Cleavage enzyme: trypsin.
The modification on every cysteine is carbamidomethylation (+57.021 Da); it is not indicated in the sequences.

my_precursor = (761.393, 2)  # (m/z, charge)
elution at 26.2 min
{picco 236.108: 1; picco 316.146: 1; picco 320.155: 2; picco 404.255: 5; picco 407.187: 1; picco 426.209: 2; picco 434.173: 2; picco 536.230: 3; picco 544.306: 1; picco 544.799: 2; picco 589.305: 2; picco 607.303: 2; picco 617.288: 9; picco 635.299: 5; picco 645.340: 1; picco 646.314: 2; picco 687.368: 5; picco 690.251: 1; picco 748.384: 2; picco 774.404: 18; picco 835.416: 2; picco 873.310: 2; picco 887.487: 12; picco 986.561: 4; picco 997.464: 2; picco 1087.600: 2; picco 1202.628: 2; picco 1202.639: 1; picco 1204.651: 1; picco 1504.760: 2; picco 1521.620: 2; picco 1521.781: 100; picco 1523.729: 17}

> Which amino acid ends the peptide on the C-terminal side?
Lysine, K.

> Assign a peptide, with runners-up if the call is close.
GYVDTVISPADTRK (99%)

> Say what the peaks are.
404.255,y3
687.368,y6
774.404,y7
887.487,y8
986.561,y9
1087.600,y10
544.306,y10++
1202.639,y11
320.155,b3
536.230,b5
635.299,b6
748.384,b7
835.416,b8
617.288,b6-H2O
607.303,a6
1521.781,p
316.146,internal VDT

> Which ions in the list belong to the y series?
y3, y6, y7, y8, y9, y10 and y11.

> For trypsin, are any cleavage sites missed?
Missed sites: 1, after R13.

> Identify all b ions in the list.
b3, b5, b6, b7 and b8.